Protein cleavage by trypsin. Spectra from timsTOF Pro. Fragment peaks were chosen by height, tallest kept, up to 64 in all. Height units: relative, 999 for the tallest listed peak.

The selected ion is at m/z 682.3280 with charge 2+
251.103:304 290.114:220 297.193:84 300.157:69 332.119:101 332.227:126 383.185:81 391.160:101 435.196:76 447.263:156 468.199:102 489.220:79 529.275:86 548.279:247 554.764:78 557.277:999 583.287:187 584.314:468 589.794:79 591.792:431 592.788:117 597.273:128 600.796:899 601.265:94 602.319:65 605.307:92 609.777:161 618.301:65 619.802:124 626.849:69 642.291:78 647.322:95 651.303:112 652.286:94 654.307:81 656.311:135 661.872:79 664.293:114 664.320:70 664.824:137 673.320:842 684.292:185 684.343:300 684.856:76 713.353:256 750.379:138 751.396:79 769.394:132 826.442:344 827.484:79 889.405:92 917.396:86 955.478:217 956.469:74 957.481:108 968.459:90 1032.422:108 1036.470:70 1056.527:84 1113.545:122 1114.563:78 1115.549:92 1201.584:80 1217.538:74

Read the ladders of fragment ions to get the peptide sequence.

Precursor m/z = 682.3280, charge = 2+, neutral mass = 1362.641 Da.

Series: y; read from: C-terminus; start: water plus a proton (19.018):
y? 332.227: +313.209 = a gap (residues unknown)
y? 584.314: +252.087 = a gap (could be D + H, in either order)
y? 713.353: +129.039 = E
y? 826.442: +113.089 = L/I
y? 955.478: +129.036 = E
y? 1056.527: +101.049 = T
y? 1113.545: +57.018 = G
Step from the final y ion to the whole peptide (MH+): 250.10 = a gap (could be S + Y, in either order)

The b series goes from the N-terminus, and its starting value is a proton (1.007):
b2 251.103: +250.096 = a gap (could be C + F, or S + Y, in either order)
b? 651.303: +400.200 = a gap (residues unknown)
b? 917.396: +266.093 = a gap (could be E + H, in either order)
b? 1032.422: +115.026 = D
b? 1217.538: +185.116 = a gap (could be G + K, in either order)
End of the b ladder to MH+ - H2O: 128.10 = K

From b 917.396, y 584.314 and the neutral mass: 137.05 = H

Together the steps give {250.096}GTELEHD{185.116}K, with each open stretch written as its mass. Read L as L or I.

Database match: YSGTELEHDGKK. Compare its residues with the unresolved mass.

YS accounts for the 250.096 gap (calc. 250.095).
GK accounts for the 185.116 gap (calc. 185.116).
Its calculated mass is 1362.642 Da, and the precursor gives 1362.641.

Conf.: secure, 99%
Matched peaks:
y10 2+	557.277
y11 2+	600.796
p-H2O 2+	673.320
y5	584.314
y11-H2O 2+	591.792
y7	826.442
b2	251.103
y6	713.353
y10-H2O 2+	548.279
b3-H2O	290.114
y8	955.478
y3	332.227
y10	1113.545
b6	651.303
b9	1032.422
b4-H2O	391.160
a8	889.405
b8	917.396
y9	1056.527
b11	1217.538